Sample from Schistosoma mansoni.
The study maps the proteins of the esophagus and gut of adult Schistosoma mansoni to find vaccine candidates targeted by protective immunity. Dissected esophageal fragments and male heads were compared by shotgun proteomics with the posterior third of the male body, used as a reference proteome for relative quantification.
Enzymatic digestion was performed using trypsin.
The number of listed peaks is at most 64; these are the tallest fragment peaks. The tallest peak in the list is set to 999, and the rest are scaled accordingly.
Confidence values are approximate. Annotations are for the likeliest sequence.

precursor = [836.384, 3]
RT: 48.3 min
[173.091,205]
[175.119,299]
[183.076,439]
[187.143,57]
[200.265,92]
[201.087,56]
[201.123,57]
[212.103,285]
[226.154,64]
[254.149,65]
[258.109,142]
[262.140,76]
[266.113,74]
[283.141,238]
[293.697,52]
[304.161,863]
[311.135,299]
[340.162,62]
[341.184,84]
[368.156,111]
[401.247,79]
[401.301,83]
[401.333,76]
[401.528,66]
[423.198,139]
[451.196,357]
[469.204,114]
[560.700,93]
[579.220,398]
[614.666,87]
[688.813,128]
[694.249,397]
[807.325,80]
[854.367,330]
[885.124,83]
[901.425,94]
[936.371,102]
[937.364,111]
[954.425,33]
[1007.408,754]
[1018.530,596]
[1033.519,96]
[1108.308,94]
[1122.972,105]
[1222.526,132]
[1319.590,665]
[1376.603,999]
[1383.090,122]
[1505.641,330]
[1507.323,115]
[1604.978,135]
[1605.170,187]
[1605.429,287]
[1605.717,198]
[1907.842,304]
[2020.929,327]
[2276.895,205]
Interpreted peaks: 175.119 y1 +R, 304.161 y2 +E, 579.220 y4 +C[Carbamidomethyl]D, 694.249 y5 +D, 807.325 y6 +I, 936.371 y7 +E, 1007.408 y8 +A, 1222.526 y10 +SK, 1319.590 y11 +P, 1376.603 y12 +G, 688.813 y12²⁺, 1505.641 y13 +E, 854.367 y15²⁺ +AM, 1907.842 y17 +SI, 954.425 y17²⁺, 2020.929 y18 +L, 201.087 b2 +EA, 258.109 b3 +G, 183.076 b2-H2O, 311.135 b4-H2O, 368.156 b5-H2O, 469.204 b6-H2O, 173.091 a2, 201.123 internal LS
Top hit: EAGAGTLSIAMEGPSKAEIDC[Carbamidomethyl]DER [0.99]
Theoretical neutral mass: 2506.1316 Da
Bonds covered: 16 of 23
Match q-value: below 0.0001
Observed mass: 2506.130 Da